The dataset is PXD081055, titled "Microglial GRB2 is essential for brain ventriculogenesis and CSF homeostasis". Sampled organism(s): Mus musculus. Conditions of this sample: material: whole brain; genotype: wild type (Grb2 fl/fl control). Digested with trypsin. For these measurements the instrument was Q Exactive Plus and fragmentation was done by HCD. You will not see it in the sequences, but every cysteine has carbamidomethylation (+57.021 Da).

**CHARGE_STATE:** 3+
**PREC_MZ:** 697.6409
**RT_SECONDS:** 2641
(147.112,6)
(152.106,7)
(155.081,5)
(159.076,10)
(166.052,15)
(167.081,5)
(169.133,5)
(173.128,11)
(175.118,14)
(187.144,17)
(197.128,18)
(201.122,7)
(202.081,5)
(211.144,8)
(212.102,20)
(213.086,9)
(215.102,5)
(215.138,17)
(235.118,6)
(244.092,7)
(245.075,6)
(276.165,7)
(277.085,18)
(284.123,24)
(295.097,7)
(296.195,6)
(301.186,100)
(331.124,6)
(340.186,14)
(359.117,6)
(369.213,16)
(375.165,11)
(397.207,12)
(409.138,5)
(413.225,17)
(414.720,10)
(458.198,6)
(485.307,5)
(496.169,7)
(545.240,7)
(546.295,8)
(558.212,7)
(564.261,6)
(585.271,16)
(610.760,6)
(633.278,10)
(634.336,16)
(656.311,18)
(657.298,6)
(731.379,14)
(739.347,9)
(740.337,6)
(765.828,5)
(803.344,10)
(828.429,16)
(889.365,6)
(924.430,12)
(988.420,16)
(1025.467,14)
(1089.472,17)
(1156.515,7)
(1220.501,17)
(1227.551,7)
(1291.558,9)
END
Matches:
  LTVDDQQAMTGQM(+15.99)AGDHTR | 90%
Mods: oxidation on M13; Elemental formula: C82H135N27O33S2; Theoretical neutral mass: 2089.9157 Da; Precursor mass error: -7.1 ppm; Intensity explained: 38%; Cleavages seen: 12 of 18; From protein: Neurexin-1 (Nrxn1, Q9CS84); Organism: Mus musculus; Neutral mass: 2089.901 Da
Peak identities:
ion	m/z
y1	175.12
y2	276.17
y3	413.23
y5	585.27
y6	656.31
y7	803.34
y9	988.42
y10	1089.47
y10²⁺	545.24
y11	1220.50
y11²⁺	610.76
y12	1291.56
y16²⁺	889.37
b2	215.14
y7-CH4SO	739.35
y9-CH4SO	924.43
y10-CH4SO	1025.47
y11-CH4SO	1156.52
y12-CH4SO	1227.55
y14-NH3²⁺	765.83
b2-H2O	197.13
b3-H2O	296.20
a2	187.14
int AGD	244.09
int DDQ	359.12